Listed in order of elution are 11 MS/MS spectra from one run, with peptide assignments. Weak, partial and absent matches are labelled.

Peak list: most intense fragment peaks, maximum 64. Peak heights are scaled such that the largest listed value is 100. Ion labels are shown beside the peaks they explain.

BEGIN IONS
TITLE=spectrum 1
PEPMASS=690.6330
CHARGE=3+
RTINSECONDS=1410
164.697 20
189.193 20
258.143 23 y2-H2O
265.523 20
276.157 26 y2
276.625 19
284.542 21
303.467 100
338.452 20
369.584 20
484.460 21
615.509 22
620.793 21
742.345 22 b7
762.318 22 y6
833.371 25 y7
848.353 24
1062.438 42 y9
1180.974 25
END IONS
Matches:
1. STVHGIM[Oxidation]HENDAQDQDEK | 0.90

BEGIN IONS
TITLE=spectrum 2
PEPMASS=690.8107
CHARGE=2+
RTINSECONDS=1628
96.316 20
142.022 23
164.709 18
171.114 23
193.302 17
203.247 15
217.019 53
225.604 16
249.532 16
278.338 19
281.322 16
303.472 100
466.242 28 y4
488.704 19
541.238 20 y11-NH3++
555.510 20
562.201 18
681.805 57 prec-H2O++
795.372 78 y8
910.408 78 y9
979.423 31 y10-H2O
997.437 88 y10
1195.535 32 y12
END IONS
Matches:
1. QGPTSDGGSQFGSR | 0.90

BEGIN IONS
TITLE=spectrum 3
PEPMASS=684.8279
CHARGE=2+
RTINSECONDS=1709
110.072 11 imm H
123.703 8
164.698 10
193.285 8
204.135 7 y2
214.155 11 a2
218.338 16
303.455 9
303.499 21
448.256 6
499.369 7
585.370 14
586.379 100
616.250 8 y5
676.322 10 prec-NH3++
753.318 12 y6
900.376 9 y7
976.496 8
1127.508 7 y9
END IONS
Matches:
1. QLVQFHC[+58.0055]NHGK | 0.90

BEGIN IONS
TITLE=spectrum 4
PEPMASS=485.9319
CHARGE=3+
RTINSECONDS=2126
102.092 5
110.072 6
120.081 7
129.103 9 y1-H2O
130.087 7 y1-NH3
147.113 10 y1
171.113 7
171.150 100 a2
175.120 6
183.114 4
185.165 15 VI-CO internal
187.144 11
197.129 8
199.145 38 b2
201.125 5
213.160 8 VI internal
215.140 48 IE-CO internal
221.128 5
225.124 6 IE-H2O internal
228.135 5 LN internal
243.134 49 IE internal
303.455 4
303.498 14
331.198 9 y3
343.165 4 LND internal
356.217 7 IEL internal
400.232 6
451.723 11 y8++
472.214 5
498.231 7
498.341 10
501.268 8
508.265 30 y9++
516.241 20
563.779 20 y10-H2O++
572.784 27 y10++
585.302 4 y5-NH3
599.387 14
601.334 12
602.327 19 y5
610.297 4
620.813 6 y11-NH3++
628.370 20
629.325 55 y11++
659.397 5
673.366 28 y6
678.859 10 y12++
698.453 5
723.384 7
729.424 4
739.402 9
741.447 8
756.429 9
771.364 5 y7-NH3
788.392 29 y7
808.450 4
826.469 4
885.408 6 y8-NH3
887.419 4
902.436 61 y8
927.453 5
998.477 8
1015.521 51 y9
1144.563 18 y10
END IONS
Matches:
1. VVIELNDADRPSK | 0.99

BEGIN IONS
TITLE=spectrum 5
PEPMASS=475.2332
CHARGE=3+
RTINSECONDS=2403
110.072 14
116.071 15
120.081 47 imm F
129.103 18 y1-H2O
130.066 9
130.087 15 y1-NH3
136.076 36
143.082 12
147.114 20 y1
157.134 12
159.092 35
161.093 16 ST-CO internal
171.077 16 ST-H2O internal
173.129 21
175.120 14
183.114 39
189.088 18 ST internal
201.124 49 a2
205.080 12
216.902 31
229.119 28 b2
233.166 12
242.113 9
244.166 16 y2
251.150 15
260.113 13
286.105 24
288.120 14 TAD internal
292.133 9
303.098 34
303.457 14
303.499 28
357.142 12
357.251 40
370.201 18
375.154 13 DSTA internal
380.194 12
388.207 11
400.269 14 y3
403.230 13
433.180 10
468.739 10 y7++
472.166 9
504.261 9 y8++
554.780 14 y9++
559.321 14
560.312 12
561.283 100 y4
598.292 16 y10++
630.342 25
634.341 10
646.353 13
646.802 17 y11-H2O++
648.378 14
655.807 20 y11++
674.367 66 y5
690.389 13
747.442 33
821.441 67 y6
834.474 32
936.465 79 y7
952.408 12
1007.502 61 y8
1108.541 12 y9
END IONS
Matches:
1. LDSTADFIC[+58.0055]RPK | 0.90

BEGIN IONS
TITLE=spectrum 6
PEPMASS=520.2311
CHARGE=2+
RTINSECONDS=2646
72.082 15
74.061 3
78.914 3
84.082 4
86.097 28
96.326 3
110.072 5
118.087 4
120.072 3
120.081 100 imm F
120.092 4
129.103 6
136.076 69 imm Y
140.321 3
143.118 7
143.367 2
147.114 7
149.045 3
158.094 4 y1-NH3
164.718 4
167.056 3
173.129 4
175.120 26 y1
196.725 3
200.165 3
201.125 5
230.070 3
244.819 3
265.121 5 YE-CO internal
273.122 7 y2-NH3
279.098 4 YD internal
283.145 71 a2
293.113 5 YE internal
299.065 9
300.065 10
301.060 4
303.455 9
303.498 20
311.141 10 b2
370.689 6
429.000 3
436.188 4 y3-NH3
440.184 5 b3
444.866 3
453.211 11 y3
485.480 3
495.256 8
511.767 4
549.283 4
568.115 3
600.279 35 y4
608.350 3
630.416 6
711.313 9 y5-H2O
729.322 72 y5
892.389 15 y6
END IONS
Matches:
1. FYEFYDR | 0.99

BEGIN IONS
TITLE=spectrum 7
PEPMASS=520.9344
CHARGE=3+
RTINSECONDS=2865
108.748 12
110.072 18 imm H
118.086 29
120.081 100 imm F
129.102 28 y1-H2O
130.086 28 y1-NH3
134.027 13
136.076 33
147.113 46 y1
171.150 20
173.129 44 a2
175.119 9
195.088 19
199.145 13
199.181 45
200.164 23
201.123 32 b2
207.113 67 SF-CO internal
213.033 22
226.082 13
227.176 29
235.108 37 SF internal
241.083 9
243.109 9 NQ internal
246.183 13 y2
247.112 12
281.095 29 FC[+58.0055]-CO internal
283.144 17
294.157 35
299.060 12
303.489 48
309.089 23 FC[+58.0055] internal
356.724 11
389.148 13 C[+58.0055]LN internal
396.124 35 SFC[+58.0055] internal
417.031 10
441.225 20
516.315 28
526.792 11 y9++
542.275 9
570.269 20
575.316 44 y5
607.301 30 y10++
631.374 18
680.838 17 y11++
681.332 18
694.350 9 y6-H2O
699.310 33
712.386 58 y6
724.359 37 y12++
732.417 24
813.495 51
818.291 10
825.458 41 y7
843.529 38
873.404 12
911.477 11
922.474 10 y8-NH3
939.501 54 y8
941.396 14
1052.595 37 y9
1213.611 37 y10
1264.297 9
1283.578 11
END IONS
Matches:
1. ISFC[+58.0055]LNLHNQSVK | 0.90

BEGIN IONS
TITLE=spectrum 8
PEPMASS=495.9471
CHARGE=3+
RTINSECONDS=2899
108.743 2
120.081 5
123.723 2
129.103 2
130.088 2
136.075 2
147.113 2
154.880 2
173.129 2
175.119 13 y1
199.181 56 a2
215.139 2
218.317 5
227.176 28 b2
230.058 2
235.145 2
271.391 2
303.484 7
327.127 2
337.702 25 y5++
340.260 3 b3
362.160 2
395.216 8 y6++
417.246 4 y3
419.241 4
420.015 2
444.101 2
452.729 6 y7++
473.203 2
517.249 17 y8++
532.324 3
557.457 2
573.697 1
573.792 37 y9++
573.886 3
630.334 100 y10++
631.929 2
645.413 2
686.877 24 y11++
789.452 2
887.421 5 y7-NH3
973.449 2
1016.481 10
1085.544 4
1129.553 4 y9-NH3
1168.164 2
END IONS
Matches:
1. LLLLEDDTRLER | 0.99

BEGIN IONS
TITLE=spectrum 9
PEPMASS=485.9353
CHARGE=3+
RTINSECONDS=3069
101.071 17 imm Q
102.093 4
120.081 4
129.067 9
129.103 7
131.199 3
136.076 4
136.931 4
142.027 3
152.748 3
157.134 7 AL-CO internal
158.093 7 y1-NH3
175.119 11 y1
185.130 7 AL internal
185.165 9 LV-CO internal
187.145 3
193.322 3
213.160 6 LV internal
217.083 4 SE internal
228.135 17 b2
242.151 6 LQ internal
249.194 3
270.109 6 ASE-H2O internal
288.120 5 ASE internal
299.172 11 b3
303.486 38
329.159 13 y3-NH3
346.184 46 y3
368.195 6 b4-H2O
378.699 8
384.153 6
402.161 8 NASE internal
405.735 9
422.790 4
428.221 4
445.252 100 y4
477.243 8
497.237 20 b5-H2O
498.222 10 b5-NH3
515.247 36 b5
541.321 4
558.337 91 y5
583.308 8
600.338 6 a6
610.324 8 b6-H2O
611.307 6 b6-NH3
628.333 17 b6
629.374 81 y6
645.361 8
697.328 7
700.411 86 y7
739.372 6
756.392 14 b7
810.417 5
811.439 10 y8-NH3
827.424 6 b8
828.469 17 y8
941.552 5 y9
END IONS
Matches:
1. INASELQAALVNGR | 0.99

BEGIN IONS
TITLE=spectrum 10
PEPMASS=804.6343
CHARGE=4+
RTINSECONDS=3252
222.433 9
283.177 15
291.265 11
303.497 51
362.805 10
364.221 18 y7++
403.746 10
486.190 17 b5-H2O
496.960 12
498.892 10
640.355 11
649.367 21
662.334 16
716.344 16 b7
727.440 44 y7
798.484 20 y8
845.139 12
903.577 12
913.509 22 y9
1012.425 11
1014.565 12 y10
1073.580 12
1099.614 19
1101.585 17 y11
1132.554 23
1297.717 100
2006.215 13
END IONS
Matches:
1. ESSEAVLPAVENGSEEVTNGDSTDAPAIEAVK | 0.60

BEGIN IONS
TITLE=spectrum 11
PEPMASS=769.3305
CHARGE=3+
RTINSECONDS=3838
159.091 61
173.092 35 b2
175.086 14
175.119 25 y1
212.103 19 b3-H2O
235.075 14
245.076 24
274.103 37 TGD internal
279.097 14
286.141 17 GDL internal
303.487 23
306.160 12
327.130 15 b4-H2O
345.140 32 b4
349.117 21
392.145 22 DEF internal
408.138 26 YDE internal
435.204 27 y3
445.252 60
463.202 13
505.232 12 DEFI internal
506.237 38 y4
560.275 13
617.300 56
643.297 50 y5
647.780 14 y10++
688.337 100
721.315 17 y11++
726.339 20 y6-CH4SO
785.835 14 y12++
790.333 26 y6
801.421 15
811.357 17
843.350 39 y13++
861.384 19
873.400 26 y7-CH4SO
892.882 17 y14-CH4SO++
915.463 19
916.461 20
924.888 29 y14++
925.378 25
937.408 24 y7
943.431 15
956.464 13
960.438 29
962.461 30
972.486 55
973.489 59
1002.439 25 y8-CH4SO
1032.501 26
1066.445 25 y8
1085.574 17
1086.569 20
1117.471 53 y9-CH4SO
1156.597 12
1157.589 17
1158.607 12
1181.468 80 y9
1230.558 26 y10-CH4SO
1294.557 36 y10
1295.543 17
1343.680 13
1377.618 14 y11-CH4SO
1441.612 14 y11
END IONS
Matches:
1. ATGDLYDEFIDEFM[+15.9949]HAC[+58.0055]VR | 0.90
Likely interfering peptide: SM[Oxidation]NLAEQAVWALGNIAGDGAAAR, charge 3, m/z 768.05; its peaks: b2 235.075, b3 349.117, y5 445.252, y6 560.275, y7 617.300, y8 688.337, y9 801.421, y10 915.463, b9 960.438, y11 972.486, y12 1085.574

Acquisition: Source organism: Drosophila melanogaster. The study examines how synthetic foldamers that mimic double-stranded DNA affect the chromatin-bound proteome, with a focus on interference with the origin recognition complex. Drosophila cells were grown with 10 µM foldamer or without foldamer for 48 h, then separated into subcellular fractions for proteomic comparison. The sample: material: cultured cells; medium: Schneider's Drosophila medium; time: 48 h. The enzyme used for digestion was trypsin. Mass spectrometer: Q Exactive HF. Fragmentation method: HCD.